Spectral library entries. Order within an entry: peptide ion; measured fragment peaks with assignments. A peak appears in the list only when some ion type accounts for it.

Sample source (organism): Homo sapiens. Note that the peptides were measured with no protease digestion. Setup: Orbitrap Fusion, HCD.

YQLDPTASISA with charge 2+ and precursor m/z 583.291
84.044;14 immonium Q-NH3
86.096;95 immonium L/I
136.076;100 immonium Y
159.077;11 y2-H2O
177.087;95 y2
292.130;29 b2
357.179;9 int. QLD
377.205;9 y4
520.243;23 b4
574.286;12 p-H2O^2+
646.343;13 y7
718.344;10 b6
789.382;32 b7
858.403;35 b8-H2O
876.414;45 b8
971.487;13 b9-H2O
989.499;60 b9
Chance of being right: 0.99

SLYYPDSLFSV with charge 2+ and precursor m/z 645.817
118.086;30 y1
120.081;59 immonium F
136.076;82 immonium Y
173.129;55 a2
185.092;4 int. PD-CO
187.108;8 y2-H2O
201.124;36 b2
205.118;100 y2
207.113;7 int. FS-CO
213.087;23 int. PD
235.108;14 int. FS
282.109;24 int. PDS-H2O
299.139;15 int. YY-CO
300.119;35 int. PDS
327.134;5 int. YY
334.176;4 y3-H2O
346.177;4 b3-H2O
352.187;15 y3
364.187;53 b3
376.150;4 int. YPD
413.204;12 int. PDSL
499.256;15 a4
527.251;40 b4
560.273;11 int. PDSLF
636.812;7 p-H2O^2+
739.330;5 b6
746.372;10 y7-H2O
764.383;100 y7
808.353;4 b7-H2O
826.363;9 b7
909.434;5 y8-H2O
921.436;8 b8-H2O
927.446;21 y8
939.446;29 b8
1058.519;4 a9
1068.503;13 b9-H2O
1086.514;58 b9
1090.509;11 y9
1155.536;10 b10-H2O
1173.545;17 b10
Chance of being right: 0.99

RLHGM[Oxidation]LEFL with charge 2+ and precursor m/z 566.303
84.045;16 immonium E-H2O
86.097;50 immonium L/I
102.055;12 immonium E
110.072;11 immonium H
112.087;6 immonium R-NH3
120.081;100 immonium F
132.103;14 y1
232.642;26 b4^2+
270.195;7 b2
279.172;31 y2
306.160;49 b5^2+
362.703;17 b6^2+
379.260;6 a3
407.255;15 b3
427.225;52 b7^2+
464.276;18 b4
500.759;41 b8^2+
534.309;7 p-CH4SO^2+
547.315;14 b5-CH4SO
557.300;10 p-H2O^2+
611.313;26 b5
660.400;6 b6-CH4SO
696.402;11 a6
724.397;12 b6
789.442;31 b7-CH4SO
825.448;10 a7
853.442;53 b7
1000.509;9 b8
Chance of being right: 0.99

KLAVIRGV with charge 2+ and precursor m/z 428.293
84.081;100 immonium K-NH3
86.096;32 immonium L/I
101.107;5 a1
112.087;3 immonium R-NH3
214.192;2 a2
224.176;3 b2-H2O
225.160;3 b2-NH3
242.186;4 b2
284.197;5 int. LAV
314.183;8 y3-NH3
331.209;3 y3
419.780;11 p-NH3^2+
440.299;3 int. AVIR
444.293;8 y4
543.362;11 y5
614.399;67 y6
727.483;49 y7
Chance of being right: 0.99

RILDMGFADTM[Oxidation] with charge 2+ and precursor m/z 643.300
120.081;32 immonium F
166.053;86 y1
203.103;8 y2-CH4SO
242.198;7 a2
249.091;9 y2-H2O
253.166;7 b2-NH3
267.101;55 y2
364.118;18 y3-H2O
382.129;19 y3
383.277;14 b3
435.155;9 y4-H2O
453.165;18 y4
481.277;16 b4-NH3
498.304;61 b4
629.346;24 b5
634.295;77 p-H2O^2+
657.256;14 y6
686.366;39 b6
788.295;7 y7
805.439;39 a7
816.408;6 b7-NH3
833.434;66 b7
876.476;28 a8
903.320;6 y8
904.470;63 b8
1019.497;100 b9
1102.540;11 b10-H2O
1120.545;45 b10
Chance of being right: 0.99